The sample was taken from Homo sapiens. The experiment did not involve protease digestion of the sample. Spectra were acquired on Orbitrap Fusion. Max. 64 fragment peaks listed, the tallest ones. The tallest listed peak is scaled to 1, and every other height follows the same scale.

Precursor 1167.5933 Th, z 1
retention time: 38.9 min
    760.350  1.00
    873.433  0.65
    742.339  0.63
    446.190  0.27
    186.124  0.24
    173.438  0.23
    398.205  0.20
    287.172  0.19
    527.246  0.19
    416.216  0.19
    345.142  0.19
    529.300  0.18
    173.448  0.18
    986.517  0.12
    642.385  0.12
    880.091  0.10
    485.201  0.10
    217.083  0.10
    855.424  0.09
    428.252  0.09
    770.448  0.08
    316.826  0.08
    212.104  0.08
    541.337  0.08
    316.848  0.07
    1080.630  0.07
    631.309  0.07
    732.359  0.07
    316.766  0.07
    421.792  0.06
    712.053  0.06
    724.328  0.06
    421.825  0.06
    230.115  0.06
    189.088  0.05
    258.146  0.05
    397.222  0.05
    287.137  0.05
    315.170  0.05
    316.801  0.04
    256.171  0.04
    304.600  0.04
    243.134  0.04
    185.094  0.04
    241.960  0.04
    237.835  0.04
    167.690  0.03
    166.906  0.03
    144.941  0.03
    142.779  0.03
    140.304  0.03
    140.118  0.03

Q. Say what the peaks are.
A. 217.08 = b(2); 345.14 = b(3); 446.19 = b(4); 631.31 = b(6); 760.35 = b(7); 873.43 = b(8); 986.52 = b(9); 485.20 = b(5)-H2O; 742.34 = b(7)-H2O; 855.42 = b(8)-H2O; 189.09 = a(2); 732.36 = a(7); 186.12 = int. GK; 212.10 = int. QT-H2O; 230.12 = int. QT; 243.13 = int. EL; 258.15 = int. KE; 287.14 = int. QTG; 287.17 = int. TGK; 315.17 = int. GKE; 416.22 = int. TGKE; 428.25 = int. GKEL

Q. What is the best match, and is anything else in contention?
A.
  SEQTGKELLY | near certain, 99%

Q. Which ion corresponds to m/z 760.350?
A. The signal at m/z 760.350 corresponds to b(7), namely the first 7 residues (SEQTGKE), charge 1+.

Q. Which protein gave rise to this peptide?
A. ATP-citrate synthase (ACLY, P53396), residues 7 to 16.

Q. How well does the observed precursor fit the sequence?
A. +3.5 ppm, based on a calculated m/z of 1167.5892.

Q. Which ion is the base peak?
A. Peak at m/z 760.350, assigned b(7): the first 7 residues (SEQTGKE), charge 1+.